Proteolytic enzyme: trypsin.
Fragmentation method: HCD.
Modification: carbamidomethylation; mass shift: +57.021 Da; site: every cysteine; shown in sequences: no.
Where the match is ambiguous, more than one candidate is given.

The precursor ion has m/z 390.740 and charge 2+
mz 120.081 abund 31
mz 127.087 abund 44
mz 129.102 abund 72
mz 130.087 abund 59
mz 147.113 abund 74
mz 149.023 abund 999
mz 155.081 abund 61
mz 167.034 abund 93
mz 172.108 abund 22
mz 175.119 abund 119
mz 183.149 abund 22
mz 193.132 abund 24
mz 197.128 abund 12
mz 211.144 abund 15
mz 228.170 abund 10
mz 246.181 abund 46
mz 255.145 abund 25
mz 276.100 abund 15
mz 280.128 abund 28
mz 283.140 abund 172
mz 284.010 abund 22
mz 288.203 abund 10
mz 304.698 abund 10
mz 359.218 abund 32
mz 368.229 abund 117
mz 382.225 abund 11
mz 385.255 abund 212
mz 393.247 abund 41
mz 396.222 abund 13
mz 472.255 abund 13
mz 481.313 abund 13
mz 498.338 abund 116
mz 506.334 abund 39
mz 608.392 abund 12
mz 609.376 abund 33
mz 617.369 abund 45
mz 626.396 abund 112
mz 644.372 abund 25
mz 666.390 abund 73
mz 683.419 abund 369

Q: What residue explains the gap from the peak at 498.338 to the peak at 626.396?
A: Observed 128.058, residue mass 128.059, matched to glutamine (Q).

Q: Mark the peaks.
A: 127.087 (a2); 155.081 (b2); 175.119 (y1); 183.149 (int LP-CO); 211.144 (int LP); 255.145 (a3); 283.140 (b3); 288.203 (y2); 368.229 (y3-NH3); 382.225 (precursor-NH3^2); 385.255 (y3); 396.222 (b4); 481.313 (y4-NH3); 498.338 (y4); 609.376 (y5-NH3); 626.396 (y5); 666.390 (y6-NH3); 683.419 (y6)

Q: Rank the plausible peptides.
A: PGQLPLR
Certainty: high
Could also be: none in contention

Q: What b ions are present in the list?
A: b2, b3 and b4.

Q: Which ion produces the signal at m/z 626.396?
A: The peak at m/z 626.396 belongs to y5, i.e. the last 5 residues (QLPLR), charge 1+.

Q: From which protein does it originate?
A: Cytochrome c1, heme protein, mitochondrial (CYC1, P08574), residues 34 to 40.

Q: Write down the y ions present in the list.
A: y1, y2, y3, y4, y5 and y6.